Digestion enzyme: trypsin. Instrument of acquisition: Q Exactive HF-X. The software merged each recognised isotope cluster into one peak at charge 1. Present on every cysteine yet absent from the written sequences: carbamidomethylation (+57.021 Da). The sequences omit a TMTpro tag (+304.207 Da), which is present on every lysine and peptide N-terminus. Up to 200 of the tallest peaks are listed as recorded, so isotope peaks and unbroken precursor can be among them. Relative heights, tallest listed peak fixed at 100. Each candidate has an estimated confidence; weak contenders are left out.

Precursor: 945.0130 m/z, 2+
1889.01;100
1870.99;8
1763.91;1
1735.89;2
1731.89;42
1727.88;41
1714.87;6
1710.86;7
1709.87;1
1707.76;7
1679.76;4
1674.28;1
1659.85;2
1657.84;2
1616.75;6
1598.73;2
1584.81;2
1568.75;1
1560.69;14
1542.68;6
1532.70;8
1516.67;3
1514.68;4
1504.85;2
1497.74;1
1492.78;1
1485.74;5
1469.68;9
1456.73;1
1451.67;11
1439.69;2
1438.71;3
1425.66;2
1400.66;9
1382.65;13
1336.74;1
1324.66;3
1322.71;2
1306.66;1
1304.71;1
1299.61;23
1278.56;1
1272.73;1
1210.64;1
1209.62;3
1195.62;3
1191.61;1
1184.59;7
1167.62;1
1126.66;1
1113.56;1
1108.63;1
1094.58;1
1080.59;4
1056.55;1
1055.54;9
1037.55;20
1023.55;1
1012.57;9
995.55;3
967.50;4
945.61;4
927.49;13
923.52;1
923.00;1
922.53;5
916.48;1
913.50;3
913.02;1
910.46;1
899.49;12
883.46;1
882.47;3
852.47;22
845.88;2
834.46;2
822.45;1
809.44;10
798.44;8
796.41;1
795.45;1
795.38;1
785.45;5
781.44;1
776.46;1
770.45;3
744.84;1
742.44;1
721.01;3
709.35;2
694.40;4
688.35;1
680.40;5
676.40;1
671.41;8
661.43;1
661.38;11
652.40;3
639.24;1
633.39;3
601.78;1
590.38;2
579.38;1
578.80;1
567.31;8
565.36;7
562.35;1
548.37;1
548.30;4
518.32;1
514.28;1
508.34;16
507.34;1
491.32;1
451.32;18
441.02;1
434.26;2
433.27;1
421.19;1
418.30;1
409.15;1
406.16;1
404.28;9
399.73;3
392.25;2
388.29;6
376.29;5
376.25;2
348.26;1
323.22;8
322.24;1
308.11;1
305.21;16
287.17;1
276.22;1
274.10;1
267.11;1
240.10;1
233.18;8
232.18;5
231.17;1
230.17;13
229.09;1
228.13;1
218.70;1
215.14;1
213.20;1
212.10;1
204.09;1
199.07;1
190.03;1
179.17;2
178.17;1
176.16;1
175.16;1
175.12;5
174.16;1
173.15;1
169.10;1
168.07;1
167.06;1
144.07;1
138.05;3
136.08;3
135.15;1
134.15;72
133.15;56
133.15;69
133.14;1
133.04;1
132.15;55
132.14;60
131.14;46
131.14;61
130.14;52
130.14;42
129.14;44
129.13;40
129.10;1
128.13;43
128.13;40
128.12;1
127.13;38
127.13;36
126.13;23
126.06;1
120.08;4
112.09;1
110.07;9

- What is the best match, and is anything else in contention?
  VM[+31.9898]IELDGTENK (prob. 90%)

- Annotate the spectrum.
  - y1, 451.32
- y2, 565.36
- y3, 694.40
- y4, 795.45
- y5, 852.47
- y6, 967.50
- y7, 1080.59
- y8, 1209.62
- y9, 1322.71
- y10, 1485.74
- b1, 404.28
- b2, 567.31
- b3, 680.40
- b4, 809.44
- b5, 922.53
- b6, 1037.55
- b7, 1094.58
- b8, 1195.62
- b9, 1324.66
- b10, 1438.71
- y3-H2O, 676.40
- y5-H2O, 834.46
- y8-H2O, 1191.61
- y9-H2O, 1304.71
- b9-H2O, 1306.66
- a1, 376.29
- a3, 652.40
- a4, 781.44
- a8, 1167.62
- precursor, 1889.01
- internal-DGT, 274.10
- internal-M[+31.9898]IE, 406.16
- tag ion, 305.21
- reporter ion, 126.13
- reporter ion, 127.13
- reporter ion, 127.13
- reporter ion, 128.12
- reporter ion, 128.13
- reporter ion, 128.13
- reporter ion, 129.13
- reporter ion, 129.14
- reporter ion, 130.14
- reporter ion, 130.14
- reporter ion, 131.14
- reporter ion, 131.14
- reporter ion, 132.14
- reporter ion, 132.15
- reporter ion, 133.14
- reporter ion, 133.15
- reporter ion, 133.15
- reporter ion, 134.15
- reporter ion, 135.15

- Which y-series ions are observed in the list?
  y1, y2, y3, y4, y5, y6, y7, y8, y9 and y10.

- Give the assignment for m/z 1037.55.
  m/z 1037.55 is identified as b6, representing the first 6 residues (VMIELD), charge 1+.